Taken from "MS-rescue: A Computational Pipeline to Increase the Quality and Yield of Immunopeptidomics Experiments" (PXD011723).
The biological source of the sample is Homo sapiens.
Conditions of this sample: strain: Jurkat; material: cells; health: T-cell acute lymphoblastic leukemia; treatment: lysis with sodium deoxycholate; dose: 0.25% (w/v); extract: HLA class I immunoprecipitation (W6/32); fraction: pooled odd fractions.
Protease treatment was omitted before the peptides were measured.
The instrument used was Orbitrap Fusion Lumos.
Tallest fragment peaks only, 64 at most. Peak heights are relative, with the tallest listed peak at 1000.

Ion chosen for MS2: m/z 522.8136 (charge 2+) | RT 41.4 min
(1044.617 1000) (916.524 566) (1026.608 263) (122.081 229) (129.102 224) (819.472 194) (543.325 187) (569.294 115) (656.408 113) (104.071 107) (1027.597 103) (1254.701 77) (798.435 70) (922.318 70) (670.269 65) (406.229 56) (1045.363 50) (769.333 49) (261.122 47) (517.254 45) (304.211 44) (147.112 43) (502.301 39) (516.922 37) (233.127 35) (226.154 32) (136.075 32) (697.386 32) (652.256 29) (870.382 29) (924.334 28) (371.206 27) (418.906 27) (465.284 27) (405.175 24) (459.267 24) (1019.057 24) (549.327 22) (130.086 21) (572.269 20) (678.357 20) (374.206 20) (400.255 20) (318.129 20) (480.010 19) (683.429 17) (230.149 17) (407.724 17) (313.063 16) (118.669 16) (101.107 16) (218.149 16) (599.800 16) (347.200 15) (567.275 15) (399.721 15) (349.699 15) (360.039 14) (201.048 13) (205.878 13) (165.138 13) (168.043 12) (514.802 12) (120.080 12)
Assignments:
  101.107 a1
  136.075 Imm-Y
  226.154 b2
  371.206 b3-18
  374.206 internal-PYL
  502.301 b4
  543.325 y5
  656.408 y6
  819.472 y7
  916.524 y8
  1044.617 prec
Suggested sequence: KPYLPSRAL
Chance of being right: 99%
Chemical formula: C49H81N13O12 | Calculated monoisotopic mass: 1043.6128 Da | Precursor mass error: -0.1 ppm | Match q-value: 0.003 | Protein match: Breast cancer type 2 susceptibility protein (BRCA2, P51587) | Organism: Homo sapiens | Residues whose order the peaks leave open: P5-L9